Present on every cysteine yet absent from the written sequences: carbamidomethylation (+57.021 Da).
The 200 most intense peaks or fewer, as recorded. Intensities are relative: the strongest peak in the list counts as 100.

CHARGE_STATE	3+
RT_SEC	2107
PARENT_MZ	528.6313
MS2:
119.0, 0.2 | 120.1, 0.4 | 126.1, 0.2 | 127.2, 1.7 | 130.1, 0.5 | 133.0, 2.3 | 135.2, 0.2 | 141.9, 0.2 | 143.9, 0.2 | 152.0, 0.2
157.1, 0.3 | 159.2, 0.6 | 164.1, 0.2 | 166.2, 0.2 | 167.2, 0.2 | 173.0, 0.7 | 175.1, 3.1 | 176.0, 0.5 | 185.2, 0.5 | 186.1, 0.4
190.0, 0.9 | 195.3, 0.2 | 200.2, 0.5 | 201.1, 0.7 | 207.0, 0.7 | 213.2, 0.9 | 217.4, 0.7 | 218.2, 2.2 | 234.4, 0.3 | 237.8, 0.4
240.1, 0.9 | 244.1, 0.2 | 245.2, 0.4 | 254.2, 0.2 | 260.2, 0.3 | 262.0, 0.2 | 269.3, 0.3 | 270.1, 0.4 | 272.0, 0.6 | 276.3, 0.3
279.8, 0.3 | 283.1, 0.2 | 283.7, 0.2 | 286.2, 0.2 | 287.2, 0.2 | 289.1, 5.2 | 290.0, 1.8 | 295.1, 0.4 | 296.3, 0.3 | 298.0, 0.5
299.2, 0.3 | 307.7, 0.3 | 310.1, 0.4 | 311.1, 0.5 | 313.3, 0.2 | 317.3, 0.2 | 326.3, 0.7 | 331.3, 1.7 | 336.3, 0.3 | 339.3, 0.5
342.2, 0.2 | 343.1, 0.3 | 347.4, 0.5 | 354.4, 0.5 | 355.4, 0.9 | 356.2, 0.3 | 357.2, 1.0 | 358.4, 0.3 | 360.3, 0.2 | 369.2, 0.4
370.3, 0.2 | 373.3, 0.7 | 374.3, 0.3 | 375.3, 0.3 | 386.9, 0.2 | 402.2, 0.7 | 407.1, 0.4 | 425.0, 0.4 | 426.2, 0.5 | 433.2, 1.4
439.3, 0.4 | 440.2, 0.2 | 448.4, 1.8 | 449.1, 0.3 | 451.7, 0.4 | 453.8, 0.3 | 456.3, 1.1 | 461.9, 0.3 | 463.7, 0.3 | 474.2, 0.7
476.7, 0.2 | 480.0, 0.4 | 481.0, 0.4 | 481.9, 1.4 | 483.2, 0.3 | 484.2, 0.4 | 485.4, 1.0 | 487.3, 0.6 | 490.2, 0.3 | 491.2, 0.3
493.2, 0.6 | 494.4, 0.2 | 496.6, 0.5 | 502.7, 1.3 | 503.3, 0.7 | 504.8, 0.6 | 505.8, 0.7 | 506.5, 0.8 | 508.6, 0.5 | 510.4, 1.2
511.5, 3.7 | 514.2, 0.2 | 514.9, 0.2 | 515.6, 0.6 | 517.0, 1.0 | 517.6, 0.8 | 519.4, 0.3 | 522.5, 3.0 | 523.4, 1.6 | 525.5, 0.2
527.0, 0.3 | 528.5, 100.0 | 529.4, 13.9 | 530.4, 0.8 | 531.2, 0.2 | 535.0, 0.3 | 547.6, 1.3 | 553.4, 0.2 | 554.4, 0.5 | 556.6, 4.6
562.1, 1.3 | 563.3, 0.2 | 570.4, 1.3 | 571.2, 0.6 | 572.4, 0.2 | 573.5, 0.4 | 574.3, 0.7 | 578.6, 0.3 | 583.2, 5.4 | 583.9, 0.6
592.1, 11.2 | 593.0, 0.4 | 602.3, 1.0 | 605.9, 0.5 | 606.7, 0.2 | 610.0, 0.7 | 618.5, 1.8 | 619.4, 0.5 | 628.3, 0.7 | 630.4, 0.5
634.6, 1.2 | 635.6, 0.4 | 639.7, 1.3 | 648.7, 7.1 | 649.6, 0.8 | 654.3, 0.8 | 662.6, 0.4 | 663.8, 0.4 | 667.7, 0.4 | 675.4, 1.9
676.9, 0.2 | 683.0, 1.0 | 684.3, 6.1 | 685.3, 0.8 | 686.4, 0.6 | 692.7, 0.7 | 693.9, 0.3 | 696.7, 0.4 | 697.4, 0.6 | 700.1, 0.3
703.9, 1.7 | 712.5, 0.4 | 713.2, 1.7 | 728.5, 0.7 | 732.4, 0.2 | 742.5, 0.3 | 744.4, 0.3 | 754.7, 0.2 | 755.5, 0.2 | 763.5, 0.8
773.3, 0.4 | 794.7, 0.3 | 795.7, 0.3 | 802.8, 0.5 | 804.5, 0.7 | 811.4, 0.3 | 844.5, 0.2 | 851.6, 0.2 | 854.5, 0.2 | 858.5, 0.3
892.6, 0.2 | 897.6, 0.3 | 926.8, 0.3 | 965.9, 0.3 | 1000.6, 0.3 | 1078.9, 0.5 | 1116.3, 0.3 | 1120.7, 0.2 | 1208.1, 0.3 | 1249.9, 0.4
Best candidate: CGALATDIVRPVRR
Match confidence: high
Elemental formula: C66H118N24O19S
Precursor error: -0.3 ppm
Share of listed intensity explained: 21%
Bond coverage: 8 of 13
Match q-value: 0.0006
Protein: Phosphoenolpyruvate carboxylase (ppc, A0A1S1P929)
Residues: 383-396
Taxon: Methylorubrum extorquens
Neutral mass: 1582.872 Da
Order taken from the database: C1-G2, I8-V12
Assignments: 175.1 = y1 | 331.3 = y2 | 448.4 = y7^2 | 556.6 = y9^2 | 592.1 = y10^2 | 648.7 = y11^2 | 684.3 = y12^2 | 218.2 = b2 | 289.1 = b3 | 402.2 = b4 | 574.3 = b6 | 510.4 = y4-NH3 | 583.2 = y10-H2O^2 | 618.5 = b12-H2O^2 | 133.0 = a1 | 190.0 = a2

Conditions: organism=Methylorubrum extorquens PA1. The sample: strain: PA1; material: bacterial cells. The digest was prepared with trypsin. Tandem mass spectra were obtained on Orbitrap Fusion by means of HCD fragmentation. Fragment m/z values are accurate only to about 0.5.